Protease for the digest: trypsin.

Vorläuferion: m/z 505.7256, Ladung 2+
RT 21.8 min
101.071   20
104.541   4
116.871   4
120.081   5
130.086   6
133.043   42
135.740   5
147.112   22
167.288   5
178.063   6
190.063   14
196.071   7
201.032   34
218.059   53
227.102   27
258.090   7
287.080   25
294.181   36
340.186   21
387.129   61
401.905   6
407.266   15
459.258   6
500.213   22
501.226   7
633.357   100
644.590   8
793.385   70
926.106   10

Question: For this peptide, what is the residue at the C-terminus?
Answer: Lysine, symbol K.

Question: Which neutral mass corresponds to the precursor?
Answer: 1009.437 Da = 2 × (m/z − 1.00728).

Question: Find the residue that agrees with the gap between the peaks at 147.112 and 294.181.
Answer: The residue matching the gap of 147.069 is phenylalanine (F), residue mass 147.068.

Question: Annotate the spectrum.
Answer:
immonium F: 120.08
y1-NH3: 130.09
immonium C(cam): 133.04
y1: 147.11
a2: 190.06
b2: 218.06
int. PE: 227.10
int. C[Carbamidomethyl]P: 258.09
y2: 294.18
int. PEI: 340.19
int. C[Carbamidomethyl]PE: 387.13
y3: 407.27
int. C[Carbamidomethyl]PEI: 500.21
y5: 633.36
y6: 793.39

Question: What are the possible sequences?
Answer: GC[Carbamidomethyl]C[Carbamidomethyl]PEIFK - 0.98